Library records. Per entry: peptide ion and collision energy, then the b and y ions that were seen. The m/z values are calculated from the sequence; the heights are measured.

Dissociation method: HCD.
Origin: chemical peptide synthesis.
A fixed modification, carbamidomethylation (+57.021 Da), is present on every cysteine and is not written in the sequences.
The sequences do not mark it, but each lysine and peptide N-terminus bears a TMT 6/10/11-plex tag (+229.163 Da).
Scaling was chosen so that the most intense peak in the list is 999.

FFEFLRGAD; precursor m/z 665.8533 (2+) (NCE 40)
pk 134.045 100 [y1], pk 205.082 80 [y2], pk 262.103 30 [y3], pk 377.239 360 [b1], pk 418.204 110 [y4], pk 524.307 250 [b2], pk 531.289 80 [y5], pk 535.305 260 [b6 2+]
pk 563.816 80 [b7 2+], pk 599.335 70 [b8 2+], pk 653.350 999 [b3], pk 678.357 340 [y6], pk 800.418 749 [b4], pk 807.400 100 [y7], pk 913.502 180 [b5], pk 954.468 290 [y8]

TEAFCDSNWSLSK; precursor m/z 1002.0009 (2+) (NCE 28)
pk 376.276 999 [y1], pk 460.260 500 [b2], pk 463.308 500 [y2], pk 953.424 999 [b6], pk 1050.578 999 [y7]

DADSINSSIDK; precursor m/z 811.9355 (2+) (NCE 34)
pk 345.197 320 [b1], pk 376.276 999 [y1], pk 416.234 110 [b2], pk 491.303 200 [y2], pk 531.261 759 [b3], pk 604.387 90 [y3], pk 618.293 230 [b4], pk 691.419 140 [y4]
pk 731.377 190 [b5], pk 778.451 140 [y5], pk 845.420 180 [b6], pk 892.494 260 [y6], pk 932.452 90 [b7], pk 1005.578 60 [y7], pk 1019.484 100 [b8], pk 1092.610 340 [y8]
pk 1132.568 70 [b9], pk 1207.637 70 [y9], pk 1247.595 370 [b10], pk 1278.674 130 [y10]

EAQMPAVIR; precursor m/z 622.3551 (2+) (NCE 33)
pk 175.119 999 [y1], pk 288.203 90 [y2], pk 359.213 539 [b1], pk 387.271 30 [y3], pk 430.250 240 [b2], pk 458.309 20 [y4], pk 555.361 330 [y5], pk 558.308 529 [b3]
pk 686.402 200 [y6], pk 689.349 799 [b4], pk 786.402 20 [b5], pk 814.460 180 [y7], pk 857.439 529 [b6], pk 885.497 470 [y8], pk 956.507 470 [b7], pk 1069.591 240 [b8]

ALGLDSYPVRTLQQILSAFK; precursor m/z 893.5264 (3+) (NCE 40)
pk 301.207 979 [b1], pk 376.276 599 [y1], pk 414.291 410 [b2], pk 471.313 410 [b3], pk 523.344 450 [y2], pk 584.397 200 [b4], pk 594.381 320 [y3], pk 651.374 70 [b10 2+]
pk 681.413 669 [y4], pk 699.424 999 [b5], pk 701.898 20 [b11 2+], pk 767.469 50 [y11 2+], pk 786.456 450 [b6], pk 794.497 490 [y5], pk 822.470 160 [b13 2+], pk 865.530 160 [y13 2+]
pk 886.499 420 [b14 2+], pk 907.581 230 [y6], pk 943.041 230 [b15 2+], pk 947.062 80 [y14 2+], pk 949.519 659 [b7], pk 990.578 769 [y15 2+], pk 999.583 190 [b16 2+], pk 1035.640 140 [y7]
pk 1043.099 150 [b17 2+], pk 1046.572 50 [b8], pk 1048.091 110 [y16 2+], pk 1078.617 70 [b18 2+], pk 1104.633 40 [y17 2+], pk 1133.144 200 [y18 2+], pk 1145.640 130 [b9], pk 1152.152 40 [b19 2+]
pk 1163.699 110 [y8], pk 1189.686 170 [y19 2+], pk 1276.783 60 [y9], pk 1377.830 80 [y10], pk 1515.873 20 [b12], pk 1643.932 20 [b13], pk 1730.053 30 [y13]

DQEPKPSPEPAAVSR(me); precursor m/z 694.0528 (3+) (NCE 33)
pk 189.135 320 [y1], pk 276.167 30 [y2], pk 307.685 30 [y6 2+], pk 345.197 330 [b1], pk 420.732 30 [y8 2+], pk 446.272 60 [y4], pk 473.256 110 [b2], pk 528.808 999 [b5 2+]
pk 577.335 60 [b6 2+], pk 602.298 629 [b3], pk 614.362 440 [y6], pk 620.851 460 [b7 2+], pk 733.898 559 [b9 2+], pk 739.930 589 [y12 2+], pk 804.451 70 [y13 2+], pk 817.943 90 [b11 2+]
pk 840.457 320 [y8], pk 853.462 140 [b12 2+], pk 868.481 120 [y14 2+], pk 902.996 110 [b13 2+], pk 927.489 80 [y9], pk 946.512 70 [b14 2+], pk 1024.542 420 [y10], pk 1056.609 60 [b5]

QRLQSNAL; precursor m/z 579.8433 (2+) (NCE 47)
pk 132.102 709 [y1], pk 203.139 354 [y2], pk 317.182 32 [y3], pk 358.229 999 [b1], pk 378.240 387 [b4 2+], pk 421.756 322 [b5 2+], pk 478.777 806 [b6 2+], pk 514.330 258 [b2]
pk 627.414 548 [b3], pk 755.473 97 [b4], pk 801.458 161 [y7], pk 842.505 161 [b5], pk 956.547 193 [b6]